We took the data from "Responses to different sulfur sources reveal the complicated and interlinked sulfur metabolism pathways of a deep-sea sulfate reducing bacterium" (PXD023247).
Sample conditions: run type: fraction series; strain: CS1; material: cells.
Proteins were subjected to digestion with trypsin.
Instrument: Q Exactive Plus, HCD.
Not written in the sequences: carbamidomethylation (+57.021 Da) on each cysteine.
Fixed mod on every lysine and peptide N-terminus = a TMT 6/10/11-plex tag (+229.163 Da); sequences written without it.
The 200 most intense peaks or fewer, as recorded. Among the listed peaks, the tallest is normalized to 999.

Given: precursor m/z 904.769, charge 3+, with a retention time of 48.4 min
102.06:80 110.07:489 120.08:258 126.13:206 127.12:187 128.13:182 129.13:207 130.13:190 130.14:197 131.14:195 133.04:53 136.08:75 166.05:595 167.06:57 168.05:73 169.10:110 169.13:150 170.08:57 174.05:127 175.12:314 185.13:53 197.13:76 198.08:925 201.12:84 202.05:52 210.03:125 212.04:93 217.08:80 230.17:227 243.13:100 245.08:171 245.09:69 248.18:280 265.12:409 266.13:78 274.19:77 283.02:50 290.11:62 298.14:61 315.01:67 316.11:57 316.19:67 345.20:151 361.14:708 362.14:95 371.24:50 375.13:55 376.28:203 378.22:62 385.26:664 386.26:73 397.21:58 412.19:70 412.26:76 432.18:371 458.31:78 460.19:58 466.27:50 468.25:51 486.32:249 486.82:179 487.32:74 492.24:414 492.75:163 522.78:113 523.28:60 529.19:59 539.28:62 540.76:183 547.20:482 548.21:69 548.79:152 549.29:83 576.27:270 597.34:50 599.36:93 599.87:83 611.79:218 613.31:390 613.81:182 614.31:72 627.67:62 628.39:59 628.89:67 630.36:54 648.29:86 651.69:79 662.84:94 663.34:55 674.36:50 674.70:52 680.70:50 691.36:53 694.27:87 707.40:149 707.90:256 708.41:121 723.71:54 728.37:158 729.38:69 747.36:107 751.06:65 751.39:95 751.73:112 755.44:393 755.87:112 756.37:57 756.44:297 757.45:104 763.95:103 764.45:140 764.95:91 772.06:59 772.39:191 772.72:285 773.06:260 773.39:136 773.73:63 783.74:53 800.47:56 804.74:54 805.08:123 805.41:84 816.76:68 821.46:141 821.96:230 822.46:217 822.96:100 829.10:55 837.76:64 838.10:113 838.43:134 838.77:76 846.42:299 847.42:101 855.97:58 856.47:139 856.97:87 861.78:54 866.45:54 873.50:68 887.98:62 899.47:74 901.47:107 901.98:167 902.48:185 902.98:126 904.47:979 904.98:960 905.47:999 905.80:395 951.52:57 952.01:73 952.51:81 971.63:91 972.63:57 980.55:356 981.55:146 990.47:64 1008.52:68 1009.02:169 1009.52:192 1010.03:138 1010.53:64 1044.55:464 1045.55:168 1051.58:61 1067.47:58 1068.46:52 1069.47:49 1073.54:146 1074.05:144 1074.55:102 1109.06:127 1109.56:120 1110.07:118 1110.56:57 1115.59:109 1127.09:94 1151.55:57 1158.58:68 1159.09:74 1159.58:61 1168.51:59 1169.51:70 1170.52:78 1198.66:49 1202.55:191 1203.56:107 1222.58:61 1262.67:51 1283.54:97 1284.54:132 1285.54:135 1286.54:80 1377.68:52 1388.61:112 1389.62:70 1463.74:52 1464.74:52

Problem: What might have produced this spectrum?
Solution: DGMDVVHLEVGEPDFDMPEPVR - very high, 99%

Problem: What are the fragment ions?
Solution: 102.06 (imm E), 110.07 (imm H), 120.08 (imm F), 126.13 (reporter), 127.12 (reporter), 128.13 (reporter), 129.13 (reporter), 130.13 (reporter), 130.14 (reporter), 131.14 (reporter), 175.12 (y1+), 230.17 (cleaved tag), 274.19 (y2+), 345.20 (b1+), 371.24 (y3+), 492.24 (b7++), 492.75 (b7++ isotope), 548.79 (b8++), 549.29 (b8++ isotope), 597.34 (y5+), 613.31 (b9++), 613.81 (b9++ isotope), 614.31 (b9++ 2nd isotope), 648.29 (b4+), 662.84 (b10++), 663.34 (b10++ isotope), 691.36 (b11++), 728.37 (y6+), 729.38 (y6+ isotope), 747.36 (b5+), 755.87 (b12++), 756.37 (b12++ isotope), 846.42 (b6+), 847.42 (b6+ isotope), 990.47 (y8+), 1202.55 (y10+), 1203.56 (y10+ isotope), 1388.61 (y12+), 1389.62 (y12+ isotope)

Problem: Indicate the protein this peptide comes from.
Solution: Aminotransferase (E8L03_06035, A0ABX6NFI9), residues 31 to 52; number of other genes with the same peptide: 1.

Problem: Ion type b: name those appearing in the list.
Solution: b1, b4, b5, b6, b7, b8, b9, b10, b11 and b12.

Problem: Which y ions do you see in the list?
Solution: y1, y2, y3, y5, y6, y8, y10 and y12.

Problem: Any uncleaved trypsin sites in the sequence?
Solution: There are none.